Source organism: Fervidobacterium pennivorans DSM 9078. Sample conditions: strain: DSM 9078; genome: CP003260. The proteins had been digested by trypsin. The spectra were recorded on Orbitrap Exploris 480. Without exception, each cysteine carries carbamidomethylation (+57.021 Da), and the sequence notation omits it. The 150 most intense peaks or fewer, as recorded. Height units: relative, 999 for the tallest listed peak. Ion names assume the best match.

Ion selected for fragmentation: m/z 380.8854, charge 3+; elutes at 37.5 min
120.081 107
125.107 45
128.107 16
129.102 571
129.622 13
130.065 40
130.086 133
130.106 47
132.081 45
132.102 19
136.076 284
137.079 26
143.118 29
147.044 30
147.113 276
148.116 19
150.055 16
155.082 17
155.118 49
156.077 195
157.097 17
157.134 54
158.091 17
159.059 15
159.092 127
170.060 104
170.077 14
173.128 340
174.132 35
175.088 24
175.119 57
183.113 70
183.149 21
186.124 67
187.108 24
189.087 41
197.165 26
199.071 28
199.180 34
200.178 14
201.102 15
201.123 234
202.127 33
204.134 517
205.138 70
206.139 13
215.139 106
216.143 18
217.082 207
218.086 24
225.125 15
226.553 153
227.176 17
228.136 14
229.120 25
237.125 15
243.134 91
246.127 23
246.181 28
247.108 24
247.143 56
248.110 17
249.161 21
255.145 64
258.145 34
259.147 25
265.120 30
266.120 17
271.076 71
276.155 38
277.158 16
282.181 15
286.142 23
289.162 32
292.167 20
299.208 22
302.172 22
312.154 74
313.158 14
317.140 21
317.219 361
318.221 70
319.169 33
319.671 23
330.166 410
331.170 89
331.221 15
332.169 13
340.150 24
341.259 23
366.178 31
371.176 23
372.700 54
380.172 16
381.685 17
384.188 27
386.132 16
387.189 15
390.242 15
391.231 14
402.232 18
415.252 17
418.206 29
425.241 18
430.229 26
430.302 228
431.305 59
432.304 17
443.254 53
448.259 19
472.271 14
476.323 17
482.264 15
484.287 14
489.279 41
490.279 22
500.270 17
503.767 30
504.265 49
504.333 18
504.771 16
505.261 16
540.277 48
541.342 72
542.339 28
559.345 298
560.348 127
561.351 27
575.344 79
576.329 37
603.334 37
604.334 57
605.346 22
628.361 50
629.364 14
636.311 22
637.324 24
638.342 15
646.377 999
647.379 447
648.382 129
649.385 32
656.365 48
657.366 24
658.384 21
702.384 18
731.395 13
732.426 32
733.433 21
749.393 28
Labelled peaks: 136.076 [immonium Y], 137.079 [immonium Y iso1], 156.077 [y1], 200.178 [a2], 255.145 [y2], 319.169 [y6 2+], 319.671 [y6 2+ iso1], 341.259 [b3], 366.178 [y3-H2O], 384.188 [y3], 484.287 [b9-H2O 2+], 540.277 [y5], 637.324 [y6], 658.384 [b6]
Call: KVLYPGVEVH - 0.75